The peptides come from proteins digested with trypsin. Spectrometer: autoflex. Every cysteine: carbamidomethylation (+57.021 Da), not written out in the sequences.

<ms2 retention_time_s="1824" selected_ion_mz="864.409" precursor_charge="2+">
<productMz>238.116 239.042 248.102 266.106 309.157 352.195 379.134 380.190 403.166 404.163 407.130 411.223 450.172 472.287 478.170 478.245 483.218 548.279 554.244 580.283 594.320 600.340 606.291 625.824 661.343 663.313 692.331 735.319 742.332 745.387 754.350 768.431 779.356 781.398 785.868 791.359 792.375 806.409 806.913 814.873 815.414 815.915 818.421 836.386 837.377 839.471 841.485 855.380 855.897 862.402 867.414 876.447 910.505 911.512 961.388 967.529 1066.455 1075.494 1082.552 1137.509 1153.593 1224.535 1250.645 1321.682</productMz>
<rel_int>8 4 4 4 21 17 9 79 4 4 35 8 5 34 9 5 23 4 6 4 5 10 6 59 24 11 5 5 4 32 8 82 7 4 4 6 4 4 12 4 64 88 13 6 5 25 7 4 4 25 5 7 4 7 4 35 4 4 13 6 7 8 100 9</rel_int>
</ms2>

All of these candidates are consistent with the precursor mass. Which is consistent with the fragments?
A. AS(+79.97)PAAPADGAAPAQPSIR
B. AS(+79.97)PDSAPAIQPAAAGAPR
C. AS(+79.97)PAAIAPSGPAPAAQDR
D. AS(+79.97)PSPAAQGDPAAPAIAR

Pick A, AS(+79.97)PAAPADGAAPAQPSIR.

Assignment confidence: confident
Peak annotations: 238.12 is b3-H3PO4, 239.04 is b2, 309.16 is b4-H3PO4, 379.13 is a4, 380.19 is b5-H3PO4, 407.13 is b4, 450.17 is a5, 472.29 is y4, 478.17 is b5, 483.22 is int. PADGAA, 548.28 is b7-H3PO4, 594.32 is int. PAQPSI, 600.34 is y5, 625.82 is y13^2+, 661.34 is y14^2+, 663.31 is b8-H3PO4, 745.39 is y16^2+, 768.43 is y7, 791.36 is b10-H3PO4, 815.41 is parent-H3PO4^2+, 815.92 is parent-H3PO4^2+ M+1, 839.47 is y8, 855.90 is parent-NH3^2+, 862.40 is b11-H3PO4, 910.51 is y9, 967.53 is y10, 1082.55 is y11, 1153.59 is y12, 1250.65 is y13, 1321.68 is y14